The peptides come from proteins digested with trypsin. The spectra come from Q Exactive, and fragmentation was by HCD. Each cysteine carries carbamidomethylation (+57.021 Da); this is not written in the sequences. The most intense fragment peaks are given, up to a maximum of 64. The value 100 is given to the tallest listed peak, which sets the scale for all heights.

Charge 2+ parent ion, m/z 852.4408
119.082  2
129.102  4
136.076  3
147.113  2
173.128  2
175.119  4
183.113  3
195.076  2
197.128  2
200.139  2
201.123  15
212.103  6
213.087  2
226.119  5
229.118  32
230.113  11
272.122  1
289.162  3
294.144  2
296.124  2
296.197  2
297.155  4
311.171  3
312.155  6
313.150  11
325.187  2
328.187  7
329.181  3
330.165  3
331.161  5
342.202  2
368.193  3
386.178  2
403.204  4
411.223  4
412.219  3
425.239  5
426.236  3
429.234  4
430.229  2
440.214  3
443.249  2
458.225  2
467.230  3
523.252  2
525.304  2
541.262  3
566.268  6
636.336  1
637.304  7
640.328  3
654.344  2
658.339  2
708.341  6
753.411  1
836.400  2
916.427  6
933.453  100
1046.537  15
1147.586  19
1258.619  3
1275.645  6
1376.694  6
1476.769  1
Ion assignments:
- 175.119: y(1) +R
- 289.162: y(2) +N
- 403.204: y(3) +N
- 566.268: y(4) +Y
- 637.304: y(5) +A
- 708.341: y(6) +A
- 836.400: y(7) +Q
- 933.453: y(8) +P
- 467.230: y(8)(2+)
- 1046.537: y(9) +L
- 1147.586: y(10) +T
- 1275.645: y(11) +Q
- 1376.694: y(12) +T
- 229.118: b(2) +VE
- 328.187: b(3) +V
- 429.234: b(4) +T
- 658.339: b(6) +QT
- 386.178: y(3)-17
- 916.427: y(8)-17
- 1258.619: y(11)-17
- 411.223: b(4)-18
- 640.328: b(6)-18
- 753.411: b(7)-18
- 201.123: a(2)
- 212.103: int. TQ-18
- 226.119: int. PQ
- 230.113: int. TQ
- 297.155: int. PQA
- 311.171: int. VTQ-18
- 312.155: int. EVT-18
- 313.150: int. TQT-18
- 329.181: int. VTQ
- 330.165: int. EVT
- 331.161: int. TQT
- 368.193: int. PQAA
- 430.229: int. VTQT
- 458.225: int. EVTQ
- 136.076: imm(Y)
Ranking:
* VEVTQTLPQAAYNNR - 99%
PTMs: none
Error: +1.9 ppm
Matched intensity: 85%
Bonds covered: 13 of 14
Precursor neutral mass: 1702.867 Da